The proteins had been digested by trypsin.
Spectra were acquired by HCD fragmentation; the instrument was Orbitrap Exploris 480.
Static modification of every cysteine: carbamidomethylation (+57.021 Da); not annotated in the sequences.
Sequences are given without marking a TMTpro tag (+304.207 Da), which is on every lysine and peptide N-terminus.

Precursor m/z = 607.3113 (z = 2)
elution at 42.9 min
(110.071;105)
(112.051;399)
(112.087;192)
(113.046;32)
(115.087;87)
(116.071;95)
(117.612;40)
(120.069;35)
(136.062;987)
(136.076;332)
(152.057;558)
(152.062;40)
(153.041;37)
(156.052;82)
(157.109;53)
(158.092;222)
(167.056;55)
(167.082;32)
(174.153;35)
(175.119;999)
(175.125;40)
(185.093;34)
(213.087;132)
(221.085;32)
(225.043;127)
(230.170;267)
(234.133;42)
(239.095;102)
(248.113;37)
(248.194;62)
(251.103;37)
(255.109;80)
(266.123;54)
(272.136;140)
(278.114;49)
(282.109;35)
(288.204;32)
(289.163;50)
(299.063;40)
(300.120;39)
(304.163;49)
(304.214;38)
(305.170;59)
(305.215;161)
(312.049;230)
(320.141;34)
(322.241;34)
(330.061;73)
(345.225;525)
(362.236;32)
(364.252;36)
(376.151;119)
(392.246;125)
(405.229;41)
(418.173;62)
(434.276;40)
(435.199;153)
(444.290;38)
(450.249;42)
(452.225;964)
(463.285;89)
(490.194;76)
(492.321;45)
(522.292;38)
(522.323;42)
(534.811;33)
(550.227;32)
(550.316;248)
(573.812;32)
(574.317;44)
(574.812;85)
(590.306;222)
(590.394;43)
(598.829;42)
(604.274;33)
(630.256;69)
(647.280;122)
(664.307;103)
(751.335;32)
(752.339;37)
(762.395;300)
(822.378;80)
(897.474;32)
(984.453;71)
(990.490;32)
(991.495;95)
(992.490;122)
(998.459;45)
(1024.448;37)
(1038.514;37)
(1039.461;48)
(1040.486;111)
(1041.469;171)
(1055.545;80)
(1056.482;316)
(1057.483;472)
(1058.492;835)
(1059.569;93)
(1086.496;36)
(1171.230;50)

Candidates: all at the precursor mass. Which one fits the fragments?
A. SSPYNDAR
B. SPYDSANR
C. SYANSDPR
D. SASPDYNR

Chosen: D (SASPDYNR). In terms of matched b and y ions, the counts are 3 for A, 4 for B, 3 for C and 10 for D.

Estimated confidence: very strong, 99%
Ions assigned: imm(R-NH3) 112.087 | imm(Y) 136.076 | y1-H2O 157.109 | y1-NH3 158.092 | y1 175.119 | y2-NH3 272.136 | int. SPD-H2O 282.109 | y2 289.163 | int. SPD 300.120 | intact tag 305.215 | a1 364.252 | int. PDY 376.151 | b1 392.246 | y3-NH3 435.199 | y3 452.225 | b2 463.285 | int. PDYN 490.194 | a3 522.323 | y4-NH3 550.227 | b3 550.316 | y5-NH3 647.280 | y5 664.307 | y6 751.335 | b5 762.395 | y7 822.378